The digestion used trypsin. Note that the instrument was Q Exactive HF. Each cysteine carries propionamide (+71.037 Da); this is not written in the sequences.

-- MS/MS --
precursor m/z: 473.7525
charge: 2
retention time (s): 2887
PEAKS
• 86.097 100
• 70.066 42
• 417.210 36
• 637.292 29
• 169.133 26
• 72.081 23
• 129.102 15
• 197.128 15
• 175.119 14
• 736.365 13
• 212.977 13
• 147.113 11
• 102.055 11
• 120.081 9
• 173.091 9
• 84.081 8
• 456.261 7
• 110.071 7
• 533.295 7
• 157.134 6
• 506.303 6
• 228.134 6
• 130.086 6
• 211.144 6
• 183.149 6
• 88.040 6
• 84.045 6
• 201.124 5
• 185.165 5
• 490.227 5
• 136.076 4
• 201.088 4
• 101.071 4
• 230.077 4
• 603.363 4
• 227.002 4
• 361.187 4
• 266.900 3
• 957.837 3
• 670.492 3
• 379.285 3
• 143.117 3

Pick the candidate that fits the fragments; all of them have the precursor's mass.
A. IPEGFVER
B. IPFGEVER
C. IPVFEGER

Answer: C, IPVFEGER. The b and y ions that match come to 4 for A, 4 for B and 7 for C.

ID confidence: 99%
Labelled peaks:
| m/z | ion |
|---|---|
| 175.119 | y1 |
| 361.187 | y3 |
| 490.227 | y4 |
| 637.292 | y5 |
| 736.365 | y6 |
| 417.210 | y7^2+ |
| 211.144 | b2 |
| 183.149 | a2 |
| 169.133 | internal-PV-28 |
| 197.128 | internal-PV |
| 70.066 | P immonium |
| 72.081 | V immonium |
| 84.045 | E-18 immonium |
| 86.097 | L/I immonium |
| 102.055 | E immonium |
| 120.081 | F immonium |